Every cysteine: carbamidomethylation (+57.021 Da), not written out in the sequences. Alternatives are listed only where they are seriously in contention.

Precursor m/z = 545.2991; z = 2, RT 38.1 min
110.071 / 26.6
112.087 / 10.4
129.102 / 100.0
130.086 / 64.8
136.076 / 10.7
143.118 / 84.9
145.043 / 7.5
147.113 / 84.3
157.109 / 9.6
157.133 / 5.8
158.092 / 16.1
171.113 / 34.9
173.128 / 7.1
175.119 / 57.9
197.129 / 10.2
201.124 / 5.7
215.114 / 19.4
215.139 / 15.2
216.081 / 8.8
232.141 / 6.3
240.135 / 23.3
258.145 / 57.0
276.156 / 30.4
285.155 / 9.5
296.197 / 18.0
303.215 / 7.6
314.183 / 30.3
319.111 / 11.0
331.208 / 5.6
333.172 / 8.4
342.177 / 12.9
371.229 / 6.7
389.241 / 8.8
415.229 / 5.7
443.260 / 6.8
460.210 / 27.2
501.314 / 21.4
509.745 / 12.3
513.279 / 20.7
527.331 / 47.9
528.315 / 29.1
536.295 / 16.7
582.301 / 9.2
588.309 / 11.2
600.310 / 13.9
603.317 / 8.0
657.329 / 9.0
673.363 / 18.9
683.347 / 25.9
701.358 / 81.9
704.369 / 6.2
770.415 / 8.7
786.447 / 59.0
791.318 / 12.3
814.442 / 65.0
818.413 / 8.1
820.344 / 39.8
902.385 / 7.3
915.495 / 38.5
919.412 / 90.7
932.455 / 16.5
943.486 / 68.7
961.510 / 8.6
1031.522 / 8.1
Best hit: RGLGESTLEK
How sure: high, 99%
PTMs: none
Intensity explained: 49%
Cleavages seen: 5 of 9
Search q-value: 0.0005
Neutral mass: 1088.584 Da
Residues whose order the peaks leave open: R1-E5
Explained peaks:
| m/z | ion |
|---|---|
| 147.113 | y_1 +K |
| 276.156 | y_2 +E |
| 389.241 | y_3 +L |
| 513.279 | b_5 |
| 600.310 | b_6 +S |
| 701.358 | b_7 +T |
| 814.442 | b_8 +L |
| 943.486 | b_9 +E |
| 129.102 | y_1-H2O |
| 130.086 | y_1-NH3 |
| 258.145 | y_2-H2O |
| 371.229 | y_3-H2O |
| 582.301 | b_6-H2O |
| 683.347 | b_7-H2O |
| 342.177 | b_7-H2O²⁺ |
| 673.363 | a_7 |
| 786.447 | a_8 |
| 915.495 | a_9 |
| 536.295 | prec-H2O²⁺ |
| 112.087 | R-NH3 immonium |

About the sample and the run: The sample was digested using trypsin. Fragmentation: HCD; instrument: Orbitrap Exploris 480.